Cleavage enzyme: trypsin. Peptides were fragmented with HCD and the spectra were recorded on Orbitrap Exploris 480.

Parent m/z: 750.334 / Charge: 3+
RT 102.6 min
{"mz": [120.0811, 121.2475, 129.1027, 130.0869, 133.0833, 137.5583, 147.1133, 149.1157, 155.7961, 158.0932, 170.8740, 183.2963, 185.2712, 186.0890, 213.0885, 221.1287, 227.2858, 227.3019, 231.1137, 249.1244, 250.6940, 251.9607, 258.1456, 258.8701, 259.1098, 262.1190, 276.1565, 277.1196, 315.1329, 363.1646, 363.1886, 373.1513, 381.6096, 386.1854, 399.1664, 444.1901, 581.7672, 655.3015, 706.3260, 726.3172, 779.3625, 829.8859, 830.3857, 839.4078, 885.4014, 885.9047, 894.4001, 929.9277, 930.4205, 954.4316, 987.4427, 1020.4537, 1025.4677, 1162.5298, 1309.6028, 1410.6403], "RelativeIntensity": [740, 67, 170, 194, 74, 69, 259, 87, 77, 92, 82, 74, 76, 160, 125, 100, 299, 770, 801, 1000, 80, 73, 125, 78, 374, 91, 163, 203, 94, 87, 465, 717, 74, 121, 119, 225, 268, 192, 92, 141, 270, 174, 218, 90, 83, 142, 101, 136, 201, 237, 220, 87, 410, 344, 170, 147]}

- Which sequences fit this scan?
  EFNAETFTFHADIC(+45.99)TLSEK
Reliability: 0.99

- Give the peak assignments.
  immonium F 120.0811 | y_1-H2O 129.1027 | y_1-NH3 130.0869 | y_1 147.1133 | int(NA-CO) 158.0932 | int(NA) 186.0890 | a_2 249.1244 | y_2-H2O 258.1456 | b_2-H2O 259.1098 | int(FN) 262.1190 | y_2 276.1565 | b_2 277.1196 | int(NAE) 315.1329 | a_3 363.1646 | y_3 363.1886 | b_3-H2O 373.1513 | int(TFH) 386.1854 | b_4-H2O 444.1901 | y_10++ 581.7672 | y_11++ 655.3015 | y_6 726.3172 | y_13++ 779.3625 | y_14++ 829.8859 | y_14++ 13C 830.3857 | y_7 839.4078 | y_15-H2O++ 885.4014 | y_15-H2O++ 13C 885.9047 | y_15++ 894.4001 | y_16++ 929.9277 | y_8 954.4316 | y_9 1025.4677 | y_10 1162.5298 | y_11 1309.6028 | y_12 1410.6403

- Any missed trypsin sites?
  None.

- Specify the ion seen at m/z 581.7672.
  Peak at m/z 581.7672, assigned y_10++: the last 10 residues (HADICTLSEK), charge 2+.